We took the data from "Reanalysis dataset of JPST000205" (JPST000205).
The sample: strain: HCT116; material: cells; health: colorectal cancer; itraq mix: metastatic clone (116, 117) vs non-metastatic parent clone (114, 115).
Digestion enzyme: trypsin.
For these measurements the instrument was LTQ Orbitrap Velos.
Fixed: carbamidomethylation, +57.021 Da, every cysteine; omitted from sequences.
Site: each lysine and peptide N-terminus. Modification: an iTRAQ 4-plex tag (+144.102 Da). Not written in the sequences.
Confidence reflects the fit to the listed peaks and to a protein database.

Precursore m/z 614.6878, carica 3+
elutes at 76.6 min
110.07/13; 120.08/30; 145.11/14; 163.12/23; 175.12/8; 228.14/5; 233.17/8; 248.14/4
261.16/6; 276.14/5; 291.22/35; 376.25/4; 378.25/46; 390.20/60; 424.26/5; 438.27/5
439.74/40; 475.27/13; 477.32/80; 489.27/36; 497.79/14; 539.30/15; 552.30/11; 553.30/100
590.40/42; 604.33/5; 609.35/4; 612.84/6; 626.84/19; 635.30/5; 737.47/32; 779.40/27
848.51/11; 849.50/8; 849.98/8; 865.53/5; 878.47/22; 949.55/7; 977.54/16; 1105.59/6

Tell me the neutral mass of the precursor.
The value is 1841.042 Da, the product of (m/z − 1.00728) and 3.

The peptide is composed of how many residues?
A total of 13 residues.

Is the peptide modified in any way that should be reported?
No, there is none to report.

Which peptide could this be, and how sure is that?
1. HRPEDVVQFLVSK (99%)

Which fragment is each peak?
{"110.07": "imm H", "120.08": "imm F", "145.11": "whole tag", "228.14": "int. VQ", "233.17": "int. FL-CO", "248.14": "int. QF-CO", "261.16": "int. FL", "276.14": "int. QF", "291.22": "y1", "378.25": "y2", "390.20": "b5^2", "424.26": "y6-H2O^2", "438.27": "b2", "439.74": "b6^2", "477.32": "y3", "489.27": "b7^2", "553.30": "b8^2", "590.40": "y4", "626.84": "b9^2", "737.47": "y5", "779.40": "b5", "848.51": "y6-NH3", "849.50": "y6-NH3 M+1", "865.53": "y6", "878.47": "b6", "949.55": "a7", "977.54": "b7", "1105.59": "b8"}